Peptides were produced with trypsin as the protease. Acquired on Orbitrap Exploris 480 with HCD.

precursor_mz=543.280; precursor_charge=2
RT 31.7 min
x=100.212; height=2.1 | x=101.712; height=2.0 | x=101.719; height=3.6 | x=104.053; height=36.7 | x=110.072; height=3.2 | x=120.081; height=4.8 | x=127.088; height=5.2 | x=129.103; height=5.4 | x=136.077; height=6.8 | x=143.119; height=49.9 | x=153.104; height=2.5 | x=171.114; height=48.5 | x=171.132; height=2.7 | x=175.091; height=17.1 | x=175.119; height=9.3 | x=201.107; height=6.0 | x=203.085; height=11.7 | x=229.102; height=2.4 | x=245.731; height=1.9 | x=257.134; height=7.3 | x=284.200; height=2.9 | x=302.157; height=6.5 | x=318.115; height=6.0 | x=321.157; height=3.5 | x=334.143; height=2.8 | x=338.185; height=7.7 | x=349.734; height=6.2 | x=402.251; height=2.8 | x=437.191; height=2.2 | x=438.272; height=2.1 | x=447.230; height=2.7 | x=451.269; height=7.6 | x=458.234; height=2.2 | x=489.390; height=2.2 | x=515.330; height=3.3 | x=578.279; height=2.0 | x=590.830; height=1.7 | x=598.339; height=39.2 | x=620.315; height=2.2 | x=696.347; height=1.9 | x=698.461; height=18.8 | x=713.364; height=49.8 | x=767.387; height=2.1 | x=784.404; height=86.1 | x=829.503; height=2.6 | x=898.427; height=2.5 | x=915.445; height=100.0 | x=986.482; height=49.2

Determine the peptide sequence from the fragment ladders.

The precursor's neutral mass is 1084.545 Da, given m/z 543.280 and charge 2+.

y series read C-terminus first; origin at water plus a proton (19.018):
y1 175.119: +156.101 = R
y2 338.185: +163.066 = Y
y3 451.269: +113.084 = L/I
y4 598.339: +147.070 = F
y5 713.364: +115.025 = D
y6 784.404: +71.040 = A
y7 915.445: +131.041 = M
y8 986.482: +71.037 = A
Remainder from the last y ion to MH+: 99.07 = V

The b ladder begins at 1.007 (a proton) and is read from the N-terminus:
b2 171.114: +170.107 = tentatively A + V, or G + L/I, order unknown
b3 302.157: +131.043 = M

Matched to VAMADFLYR, 1084.538 Da calc. These steps cannot tell L from I.

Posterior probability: 99%
Ion assignments: 104.053: imm(M) | 120.081: imm(F) | 136.077: imm(Y) | 143.119: a2+ | 153.104: b2-H2O+ | 171.114: b2+ | 175.091: int AM-CO | 175.119: y1+ | 203.085: int AM | 302.157: b3+ | 318.115: int MAD | 321.157: y2-NH3+ | 334.143: int ADF | 338.185: y2+ | 447.230: int ADFL | 451.269: y3+ | 598.339: y4+ | 713.364: y5+ | 784.404: y6+ | 915.445: y7+ | 986.482: y8+